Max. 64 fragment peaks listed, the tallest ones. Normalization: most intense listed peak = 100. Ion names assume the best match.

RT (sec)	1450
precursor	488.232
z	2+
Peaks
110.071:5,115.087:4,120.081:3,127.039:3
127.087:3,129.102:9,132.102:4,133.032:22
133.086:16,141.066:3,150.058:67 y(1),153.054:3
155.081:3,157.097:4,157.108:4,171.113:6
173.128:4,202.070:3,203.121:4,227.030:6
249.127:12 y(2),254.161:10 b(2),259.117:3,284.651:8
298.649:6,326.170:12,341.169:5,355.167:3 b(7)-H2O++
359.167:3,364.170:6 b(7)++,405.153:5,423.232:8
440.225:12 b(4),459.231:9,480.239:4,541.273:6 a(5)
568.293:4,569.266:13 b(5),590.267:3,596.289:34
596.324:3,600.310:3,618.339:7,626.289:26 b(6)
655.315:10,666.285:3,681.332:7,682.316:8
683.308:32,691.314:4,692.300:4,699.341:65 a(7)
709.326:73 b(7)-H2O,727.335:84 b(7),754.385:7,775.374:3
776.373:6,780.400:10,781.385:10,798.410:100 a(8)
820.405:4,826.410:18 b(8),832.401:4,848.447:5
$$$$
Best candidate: RPGEEGTVM - very strong, 99%
Modifications: none
Formula: C39H66N12O15S
Residues the ladder does not order: R1-P2, G3-E4

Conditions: The specimen is from Homo sapiens. Experimental condition: material: lung tumor tissue; clinical group: non-small cell lung carcinoma; extract: MHC class I immunoprecipitation (W6/32), eluted peptides. Measurement was carried out with no protease digestion. Run on orbitrap.